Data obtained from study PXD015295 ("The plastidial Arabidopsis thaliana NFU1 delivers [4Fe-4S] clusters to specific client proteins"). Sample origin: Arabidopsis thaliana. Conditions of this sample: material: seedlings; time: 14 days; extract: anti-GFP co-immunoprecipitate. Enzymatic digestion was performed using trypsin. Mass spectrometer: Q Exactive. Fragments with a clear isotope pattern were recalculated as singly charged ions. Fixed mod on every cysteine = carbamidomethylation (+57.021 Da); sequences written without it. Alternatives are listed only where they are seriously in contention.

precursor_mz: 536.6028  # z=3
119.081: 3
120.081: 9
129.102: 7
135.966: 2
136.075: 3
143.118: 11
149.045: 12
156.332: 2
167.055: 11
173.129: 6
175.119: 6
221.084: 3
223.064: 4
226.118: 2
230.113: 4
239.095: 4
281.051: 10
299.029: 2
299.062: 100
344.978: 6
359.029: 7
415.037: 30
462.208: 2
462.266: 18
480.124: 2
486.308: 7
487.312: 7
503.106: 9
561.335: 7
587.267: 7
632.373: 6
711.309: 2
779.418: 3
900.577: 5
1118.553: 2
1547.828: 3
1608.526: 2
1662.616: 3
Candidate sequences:
1. TQEEVIEM[Oxidation]AVSSIR (very strong)
Mods: oxidation on M8 | Formula: C66H114N18O26S | Calculated monoisotopic mass: 1606.7872 Da | Error: -0.4 ppm | Explained intensity: 16% | Stretches of unproven order: T1-Q2, E3-V5, I6-E7, S11-I13
Matched peaks: 175.119 [y1], 230.113 [b2], 462.266 [y4], 561.335 [y5], 587.267 [b5], 632.373 [y6], 779.418 [y7]